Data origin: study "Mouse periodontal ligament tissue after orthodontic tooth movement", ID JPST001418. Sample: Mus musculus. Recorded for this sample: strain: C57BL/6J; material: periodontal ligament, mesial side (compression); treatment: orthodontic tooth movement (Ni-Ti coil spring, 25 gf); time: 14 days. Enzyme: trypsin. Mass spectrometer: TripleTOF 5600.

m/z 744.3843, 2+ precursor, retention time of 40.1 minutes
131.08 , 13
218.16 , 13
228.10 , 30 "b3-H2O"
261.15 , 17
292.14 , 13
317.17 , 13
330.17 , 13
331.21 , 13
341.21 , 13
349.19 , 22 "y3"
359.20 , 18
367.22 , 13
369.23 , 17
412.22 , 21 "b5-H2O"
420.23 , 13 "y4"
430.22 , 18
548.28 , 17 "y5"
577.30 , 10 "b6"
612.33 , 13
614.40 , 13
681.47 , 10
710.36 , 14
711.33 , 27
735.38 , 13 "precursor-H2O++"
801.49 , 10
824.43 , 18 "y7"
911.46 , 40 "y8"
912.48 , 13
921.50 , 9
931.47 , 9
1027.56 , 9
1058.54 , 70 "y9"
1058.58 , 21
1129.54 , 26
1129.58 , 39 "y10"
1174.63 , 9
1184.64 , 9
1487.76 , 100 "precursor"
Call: STGLAFSLYQAMAK
Estimated confidence: 99%
Molecular formula: C67H106N16O20S | Calculated mass: 1486.7490 Da | Precursor error: +3.4 ppm | Matched intensity: 52% | Backbone bonds with an ion: 7 of 13 | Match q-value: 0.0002 | Species: Mus musculus | Residues whose order the peaks leave open: S1-L4, L8-Y9, M12-K14